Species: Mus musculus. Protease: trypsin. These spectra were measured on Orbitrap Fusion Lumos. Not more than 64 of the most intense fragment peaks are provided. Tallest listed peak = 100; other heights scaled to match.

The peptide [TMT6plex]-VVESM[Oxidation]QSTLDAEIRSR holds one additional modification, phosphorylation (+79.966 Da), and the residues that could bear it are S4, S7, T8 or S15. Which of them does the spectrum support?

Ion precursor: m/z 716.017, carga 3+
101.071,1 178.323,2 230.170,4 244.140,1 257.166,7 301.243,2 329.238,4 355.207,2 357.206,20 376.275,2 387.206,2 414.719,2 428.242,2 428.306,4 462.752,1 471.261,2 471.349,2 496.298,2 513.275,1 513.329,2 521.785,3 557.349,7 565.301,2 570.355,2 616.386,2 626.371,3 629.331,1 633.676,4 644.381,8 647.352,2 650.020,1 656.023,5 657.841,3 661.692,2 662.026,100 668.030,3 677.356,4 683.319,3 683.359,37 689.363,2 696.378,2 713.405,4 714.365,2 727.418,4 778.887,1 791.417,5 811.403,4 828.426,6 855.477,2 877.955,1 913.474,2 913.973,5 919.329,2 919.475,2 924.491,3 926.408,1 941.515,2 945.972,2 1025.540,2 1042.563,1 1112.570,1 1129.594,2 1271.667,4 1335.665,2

ion(s): y7 at 926.408 and b10 at 1335.665 | fits: S15 | does not fit: T8. With the modification on S15 there is a fit to y7 at 926.408 and b10 at 1335.665; with it on S7 there is not. A fit to b4 at 644.381, b5 at 791.417 and b6 at 919.475 is obtained with S15 and not with S4. The position is S15, as in [TMT6plex]-VVESM[Oxidation]QSTLDAEIRS[Phospho]R.

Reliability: 99%
Peak annotations: 101.071 is immonium Q, 230.170 is intact tag, 244.140 is y2-H3PO4, 257.166 is y4-H3PO4(2+), 301.243 is a1, 329.238 is b1, 357.206 is y6-H3PO4(2+), 414.719 is y7-H3PO4(2+), 428.306 is b2, 471.261 is y8-H3PO4(2+), 513.329 is y4-H3PO4, 521.785 is y9-H3PO4(2+), 557.349 is b3, 565.301 is y10-H3PO4(2+), 616.386 is a4, 626.371 is b4-H2O, 629.331 is y11-H3PO4(2+), 644.381 is b4, 683.359 is prec-H3PO4(3+), 713.405 is y6-H3PO4, 727.418 is b5-CH4SO, 791.417 is b5, 828.426 is y7-H3PO4, 855.477 is b6-CH4SO, 919.475 is b6, 926.408 is y7, 941.515 is y8-H3PO4, 1042.563 is y9-H3PO4, 1129.594 is y10-H3PO4, 1271.667 is b10-CH4SO, 1335.665 is b10